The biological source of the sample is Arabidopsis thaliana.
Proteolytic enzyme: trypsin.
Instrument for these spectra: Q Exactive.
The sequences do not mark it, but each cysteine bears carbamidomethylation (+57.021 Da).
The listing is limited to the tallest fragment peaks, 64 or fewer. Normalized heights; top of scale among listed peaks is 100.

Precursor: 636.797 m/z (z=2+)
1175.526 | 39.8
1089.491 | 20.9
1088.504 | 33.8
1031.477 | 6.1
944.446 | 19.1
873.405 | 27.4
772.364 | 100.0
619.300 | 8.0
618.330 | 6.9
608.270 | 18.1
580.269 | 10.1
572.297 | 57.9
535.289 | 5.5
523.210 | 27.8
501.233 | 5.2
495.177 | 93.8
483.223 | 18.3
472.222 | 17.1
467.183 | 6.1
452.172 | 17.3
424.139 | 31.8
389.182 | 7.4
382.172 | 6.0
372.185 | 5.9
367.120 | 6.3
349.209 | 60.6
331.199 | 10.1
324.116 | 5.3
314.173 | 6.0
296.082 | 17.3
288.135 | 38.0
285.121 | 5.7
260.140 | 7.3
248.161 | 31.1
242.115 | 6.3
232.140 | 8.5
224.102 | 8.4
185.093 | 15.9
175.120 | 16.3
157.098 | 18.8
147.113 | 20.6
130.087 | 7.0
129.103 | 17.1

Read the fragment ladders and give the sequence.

The precursor sits at m/z 636.797 with charge 2+, so the neutral mass is 1271.579 Da.

Starting from water plus a proton (19.018), the y series reads from the C-terminus:
y1 175.120: +156.102 = R
y2 232.140: +57.020 = G
y(n) 772.364: +540.224 = an unread stretch
y(n) 873.405: +101.041 = T
y(n) 944.446: +71.041 = A
y(n) 1031.477: +87.031 = S
y(n) 1088.504: +57.027 = G
y(n) 1175.526: +87.022 = S
Between the last y ion and the whole peptide (MH+): 97.06 = P

b ladder as read from the N-terminus, with a proton (1.007) as the base:
b2 185.093: +184.086 = a mass that would fit P + S
b3 242.115: +57.022 = G
b(n) 501.233: +259.118 = a mass that would fit C(+57.02) + V, or K + M, or M + Q

These singly charged ions give only part of the sequence: PSGSAT(540.224 Da)GR.

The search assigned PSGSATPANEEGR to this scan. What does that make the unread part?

- PANEE: calculated 540.218, observed 540.224
Calculated mass 1271.574 Da; observed 1271.579 Da.

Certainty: 0.99
What each peak is: 772.364 y7, 1175.526 y12, 1088.504 y11, 873.405 y8, 944.446 y9, 157.098 a2, 483.223 b6-H2O, 472.222 y4-H2O, 175.120 y1, 185.093 b2, 580.269 b7-H2O, 232.140 y2, 224.102 b3-H2O, 242.115 b3, 1031.477 y10, 382.172 b5-H2O, 501.233 b6